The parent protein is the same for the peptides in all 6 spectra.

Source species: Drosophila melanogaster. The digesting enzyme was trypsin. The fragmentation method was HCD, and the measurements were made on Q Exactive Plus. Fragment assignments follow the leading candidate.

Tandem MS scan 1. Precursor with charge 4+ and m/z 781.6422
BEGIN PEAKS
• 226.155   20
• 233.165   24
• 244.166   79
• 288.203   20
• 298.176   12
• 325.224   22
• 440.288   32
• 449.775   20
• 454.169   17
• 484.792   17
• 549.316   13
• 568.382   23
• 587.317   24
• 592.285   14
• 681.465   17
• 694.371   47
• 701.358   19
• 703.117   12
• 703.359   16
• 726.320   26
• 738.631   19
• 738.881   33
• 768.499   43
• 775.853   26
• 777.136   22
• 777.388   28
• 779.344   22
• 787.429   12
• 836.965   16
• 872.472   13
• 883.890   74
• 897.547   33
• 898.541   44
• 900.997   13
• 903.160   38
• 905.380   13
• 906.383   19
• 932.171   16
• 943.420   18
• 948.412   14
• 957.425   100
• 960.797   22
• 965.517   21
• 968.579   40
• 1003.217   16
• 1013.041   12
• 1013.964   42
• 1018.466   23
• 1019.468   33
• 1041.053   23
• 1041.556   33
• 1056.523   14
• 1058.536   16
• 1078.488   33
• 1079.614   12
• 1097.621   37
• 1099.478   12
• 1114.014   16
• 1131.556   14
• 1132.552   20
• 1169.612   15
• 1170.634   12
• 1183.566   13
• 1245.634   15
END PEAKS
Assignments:
| m/z | ion |
|---|---|
| 244.166 | y2+ |
| 440.288 | y4+ |
| 568.382 | y5+ |
| 681.465 | y6+ |
| 768.499 | y7+ |
| 897.547 | y8+ |
| 968.579 | y9+ |
| 484.792 | y9++ |
| 1097.621 | y10+ |
| 549.316 | y10++ |
| 787.429 | y14++ |
| 836.965 | y15++ |
| 900.997 | y16++ |
| 1013.041 | y18++ |
| 738.631 | y27++++ |
| 454.169 | b5+ |
| 1099.478 | b11+ |
| 726.320 | b14++ |
| 775.853 | b15++ |
| 883.890 | b17++ |
| 957.425 | b18++ |
| 1013.964 | b19++ |
| 1078.488 | b20++ |
| 1114.014 | b21++ |
| 960.797 | b27+++ |
| 226.155 | y2-H2O+ |
| 325.224 | y3-H2O+ |
| 1079.614 | y10-H2O+ |
| 948.412 | b18-H2O++ |
| 777.136 | precursor-H2O++++ |
| 777.388 | precursor-NH3++++ |
| 738.881 | y27++++ M+1 |
Putative peptide: GDSGHSWSSVVSHQVTDFIEAESIKPVPK - 0.99

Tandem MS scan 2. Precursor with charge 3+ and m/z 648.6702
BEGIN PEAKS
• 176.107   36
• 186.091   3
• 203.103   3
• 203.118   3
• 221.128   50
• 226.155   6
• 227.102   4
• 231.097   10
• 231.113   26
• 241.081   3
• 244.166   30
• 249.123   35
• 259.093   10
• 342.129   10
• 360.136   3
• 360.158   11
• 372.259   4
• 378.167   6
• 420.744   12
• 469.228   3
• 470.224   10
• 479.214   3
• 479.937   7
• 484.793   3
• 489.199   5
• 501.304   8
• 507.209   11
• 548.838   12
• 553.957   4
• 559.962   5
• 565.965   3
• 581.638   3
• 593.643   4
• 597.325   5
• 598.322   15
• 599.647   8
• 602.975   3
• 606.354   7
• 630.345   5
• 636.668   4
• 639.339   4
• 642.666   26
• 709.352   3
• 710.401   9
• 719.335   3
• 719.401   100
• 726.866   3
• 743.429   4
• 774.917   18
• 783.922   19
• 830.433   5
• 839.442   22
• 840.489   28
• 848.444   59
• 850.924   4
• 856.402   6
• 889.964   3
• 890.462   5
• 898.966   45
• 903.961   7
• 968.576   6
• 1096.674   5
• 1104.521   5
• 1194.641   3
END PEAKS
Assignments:
| m/z | ion |
|---|---|
| 244.166 | y2+ |
| 372.259 | y3+ |
| 501.304 | y4+ |
| 630.345 | y5+ |
| 743.429 | y6+ |
| 840.489 | y7+ |
| 420.744 | y7++ |
| 968.576 | y8+ |
| 484.793 | y8++ |
| 1096.674 | y9+ |
| 548.838 | y9++ |
| 606.354 | y10++ |
| 719.401 | y12++ |
| 783.922 | y13++ |
| 848.444 | y14++ |
| 565.965 | y14+++ |
| 898.966 | y15++ |
| 599.647 | y15+++ |
| 249.123 | b2+ |
| 378.167 | b3+ |
| 507.209 | b4+ |
| 1104.521 | b9+ |
| 850.924 | b14++ |
| 226.155 | y2-H2O+ |
| 710.401 | y12-H2O++ |
| 774.917 | y13-H2O++ |
| 839.442 | y14-H2O++ |
| 889.964 | y15-H2O++ |
| 890.462 | y15-NH3++ |
| 231.113 | b2-H2O+ |
| 360.158 | b3-H2O+ |
| 489.199 | b4-H2O+ |
| 221.128 | a2+ |
| 479.214 | a4+ |
| 642.666 | precursor-H2O+++ |
| 203.103 | internal-TE-CO |
| 227.102 | internal-EP |
| 231.097 | internal-TE |
| 241.081 | internal-EE-H2O |
| 259.093 | internal-EE |
| 342.129 | internal-PED |
| 469.228 | internal-PLEE |
| 470.224 | internal-PEDK |
| 597.325 | internal-PLEEK |
| 598.322 | internal-PEDKK |
Putative peptide: FTEEPEDKKPLEEKPK - 0.99

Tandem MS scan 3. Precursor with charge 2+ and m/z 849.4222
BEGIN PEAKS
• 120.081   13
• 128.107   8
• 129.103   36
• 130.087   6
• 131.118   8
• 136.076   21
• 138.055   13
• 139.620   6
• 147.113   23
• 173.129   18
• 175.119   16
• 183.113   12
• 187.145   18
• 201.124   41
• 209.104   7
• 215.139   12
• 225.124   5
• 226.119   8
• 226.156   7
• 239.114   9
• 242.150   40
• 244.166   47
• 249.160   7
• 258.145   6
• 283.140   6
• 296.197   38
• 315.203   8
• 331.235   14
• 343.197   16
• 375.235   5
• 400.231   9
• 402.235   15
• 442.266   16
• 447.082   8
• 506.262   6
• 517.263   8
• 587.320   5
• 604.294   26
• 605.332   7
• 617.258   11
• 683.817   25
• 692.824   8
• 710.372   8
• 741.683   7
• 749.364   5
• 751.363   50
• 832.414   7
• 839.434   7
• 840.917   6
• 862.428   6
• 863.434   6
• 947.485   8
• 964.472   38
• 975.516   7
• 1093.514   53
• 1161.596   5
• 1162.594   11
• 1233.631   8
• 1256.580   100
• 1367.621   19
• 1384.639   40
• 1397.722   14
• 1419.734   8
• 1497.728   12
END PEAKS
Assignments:
| m/z | ion |
|---|---|
| 147.113 | y1+ |
| 244.166 | y2+ |
| 315.203 | y3+ |
| 402.235 | y4+ |
| 517.263 | y5+ |
| 604.294 | y6+ |
| 751.363 | y7+ |
| 964.472 | y9+ |
| 1093.514 | y10+ |
| 1256.580 | y11+ |
| 1384.639 | y12+ |
| 692.824 | y12++ |
| 1497.728 | y13+ |
| 749.364 | y13++ |
| 201.124 | b2+ |
| 442.266 | b4+ |
| 605.332 | b5+ |
| 947.485 | b8+ |
| 129.103 | y1-H2O+ |
| 130.087 | y1-NH3+ |
| 226.156 | y2-H2O+ |
| 832.414 | y8-H2O+ |
| 1367.621 | y12-NH3+ |
| 683.817 | y12-H2O++ |
| 183.113 | b2-H2O+ |
| 296.197 | b3-H2O+ |
| 587.320 | b5-H2O+ |
| 173.129 | a2+ |
| 840.917 | precursor-NH3++ |
| 187.145 | internal-TI-CO |
| 215.139 | internal-TI |
| 242.150 | internal-IQ |
| 343.197 | internal-TIQ |
| 506.262 | internal-TIQY |
| 120.081 | imm(F) |
| 136.076 | imm(Y) |
Putative peptide: VTIQYENVFSDSAPK - 0.99
Apparently also in the isolation window: IYSVAWLKDEDISR (2+, m/z 847.94): y1+ 175.119, y3+ 375.235, y7+ 862.428, y8+ 975.516, y9+ 1161.596

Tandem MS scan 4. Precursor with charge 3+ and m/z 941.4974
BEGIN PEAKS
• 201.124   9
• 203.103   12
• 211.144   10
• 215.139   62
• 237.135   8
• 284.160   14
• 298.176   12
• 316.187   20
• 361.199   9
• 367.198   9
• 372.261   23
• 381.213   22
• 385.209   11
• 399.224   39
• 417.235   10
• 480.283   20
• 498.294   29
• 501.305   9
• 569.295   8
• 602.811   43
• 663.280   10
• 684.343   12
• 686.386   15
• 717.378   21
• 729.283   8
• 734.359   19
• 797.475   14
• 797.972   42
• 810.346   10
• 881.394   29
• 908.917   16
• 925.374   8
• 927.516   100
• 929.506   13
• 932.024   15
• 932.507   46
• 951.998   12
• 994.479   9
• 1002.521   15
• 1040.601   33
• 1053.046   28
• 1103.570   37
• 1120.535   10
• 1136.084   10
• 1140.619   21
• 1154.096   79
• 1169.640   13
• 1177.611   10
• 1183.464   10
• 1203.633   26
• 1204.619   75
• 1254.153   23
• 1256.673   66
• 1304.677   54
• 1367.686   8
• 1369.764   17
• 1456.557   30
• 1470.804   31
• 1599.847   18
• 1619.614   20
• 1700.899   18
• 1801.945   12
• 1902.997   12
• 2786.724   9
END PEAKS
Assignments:
| m/z | ion |
|---|---|
| 372.261 | y3+ |
| 501.305 | y4+ |
| 717.378 | y6+ |
| 927.516 | y8+ |
| 1040.601 | y9+ |
| 1169.640 | y10+ |
| 1256.673 | y11+ |
| 1369.764 | y12+ |
| 1470.804 | y13+ |
| 1599.847 | y14+ |
| 1700.899 | y15+ |
| 1801.945 | y16+ |
| 1902.997 | y17+ |
| 951.998 | y17++ |
| 1002.521 | y18++ |
| 1053.046 | y19++ |
| 1103.570 | y20++ |
| 1154.096 | y21++ |
| 1203.633 | y22++ |
| 1254.153 | y23++ |
| 1304.677 | y24++ |
| 215.139 | b2+ |
| 316.187 | b3+ |
| 417.235 | b4+ |
| 298.176 | b3-H2O+ |
| 399.224 | b4-H2O+ |
| 498.294 | b5-H2O+ |
| 201.124 | internal-TV |
| 203.103 | internal-TT |
| 211.144 | internal-LP |
Putative peptide: TITTVTTTTTTTETISELPISEEPKK - 0.99

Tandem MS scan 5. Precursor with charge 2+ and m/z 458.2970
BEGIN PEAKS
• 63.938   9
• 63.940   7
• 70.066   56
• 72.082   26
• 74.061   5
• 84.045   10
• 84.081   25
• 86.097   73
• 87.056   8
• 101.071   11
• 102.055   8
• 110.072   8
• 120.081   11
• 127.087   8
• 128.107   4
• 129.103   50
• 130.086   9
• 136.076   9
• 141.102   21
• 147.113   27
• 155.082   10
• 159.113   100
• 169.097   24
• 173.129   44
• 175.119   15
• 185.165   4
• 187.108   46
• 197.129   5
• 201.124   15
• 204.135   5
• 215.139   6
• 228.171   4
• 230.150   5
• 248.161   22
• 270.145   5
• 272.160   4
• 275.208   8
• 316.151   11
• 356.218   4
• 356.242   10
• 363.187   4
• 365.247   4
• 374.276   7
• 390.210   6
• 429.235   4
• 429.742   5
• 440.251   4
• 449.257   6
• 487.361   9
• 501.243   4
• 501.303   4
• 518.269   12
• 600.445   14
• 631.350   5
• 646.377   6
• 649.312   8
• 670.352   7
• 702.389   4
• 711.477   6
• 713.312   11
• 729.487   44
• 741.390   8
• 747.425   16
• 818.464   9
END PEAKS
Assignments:
| m/z | ion |
|---|---|
| 147.113 | y1+ |
| 275.208 | y2+ |
| 374.276 | y3+ |
| 487.361 | y4+ |
| 600.445 | y5+ |
| 729.487 | y6+ |
| 365.247 | y6++ |
| 187.108 | b2+ |
| 316.151 | b3+ |
| 429.235 | b4+ |
| 129.103 | y1-H2O+ |
| 130.086 | y1-NH3+ |
| 711.477 | y6-H2O+ |
| 356.242 | y6-H2O++ |
| 169.097 | b2-H2O+ |
| 159.113 | a2+ |
| 228.171 | internal-VK |
| 356.218 | internal-EIL |
| 72.082 | imm(V) |
| 84.045 | imm(E-H2O) |
| 84.081 | imm(K-NH3) |
| 86.097 | imm(L/I) |
| 102.055 | imm(E) |
Putative peptide: SVEILVKK - 0.99

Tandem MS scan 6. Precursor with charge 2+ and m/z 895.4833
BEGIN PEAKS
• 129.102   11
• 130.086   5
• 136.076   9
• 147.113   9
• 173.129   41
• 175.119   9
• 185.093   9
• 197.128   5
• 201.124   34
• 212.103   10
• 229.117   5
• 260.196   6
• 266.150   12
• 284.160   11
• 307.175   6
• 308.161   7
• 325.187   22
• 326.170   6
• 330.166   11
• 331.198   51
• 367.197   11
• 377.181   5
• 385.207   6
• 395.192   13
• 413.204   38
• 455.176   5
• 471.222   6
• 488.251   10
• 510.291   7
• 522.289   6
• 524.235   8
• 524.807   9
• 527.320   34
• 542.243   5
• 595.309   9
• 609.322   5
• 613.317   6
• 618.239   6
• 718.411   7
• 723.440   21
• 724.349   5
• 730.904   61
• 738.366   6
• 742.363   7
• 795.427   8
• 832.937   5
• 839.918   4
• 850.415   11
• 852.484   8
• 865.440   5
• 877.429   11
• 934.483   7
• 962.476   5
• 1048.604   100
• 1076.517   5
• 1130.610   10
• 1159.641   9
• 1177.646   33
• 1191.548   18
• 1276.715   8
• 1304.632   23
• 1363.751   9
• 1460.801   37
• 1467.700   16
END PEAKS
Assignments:
| m/z | ion |
|---|---|
| 147.113 | y1+ |
| 331.198 | y3+ |
| 527.320 | y5+ |
| 723.440 | y7+ |
| 852.484 | y8+ |
| 1048.604 | y10+ |
| 524.807 | y10++ |
| 1177.646 | y11+ |
| 1276.715 | y12+ |
| 1363.751 | y13+ |
| 1460.801 | y14+ |
| 730.904 | y14++ |
| 795.427 | y15++ |
| 201.124 | b2+ |
| 330.166 | b3+ |
| 613.317 | b6+ |
| 742.363 | b7+ |
| 129.102 | y1-H2O+ |
| 130.086 | y1-NH3+ |
| 510.291 | y5-NH3+ |
| 1159.641 | y11-H2O+ |
| 595.309 | b6-H2O+ |
| 724.349 | b7-H2O+ |
| 173.129 | a2+ |
| 185.093 | internal-PS |
| 197.128 | internal-PV |
| 229.117 | internal-VE |
| 266.150 | internal-PSV-H2O |
| 284.160 | internal-PSV |
| 308.161 | internal-VEP-H2O |
| 326.170 | internal-VEP |
| 413.204 | internal-VEPS |
| 522.289 | internal-PVEPV |
| 609.322 | internal-PSVEPV |
Putative peptide: TVEPSVEPVEPVPVPSK - 0.99
Apparently also in the isolation window: NPLYIDNSDEAASAALK (2+, m/z 896.44): b2+ 212.103, y2+ 260.196, b3+ 325.187, b4+ 488.251, y10+ 962.476, y11+ 1076.517, y12+ 1191.548, y13+ 1304.632, y14+ 1467.700

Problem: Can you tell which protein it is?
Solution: Muscle-specific protein 300 kDa, isoform G (Msp300, M9MRJ4).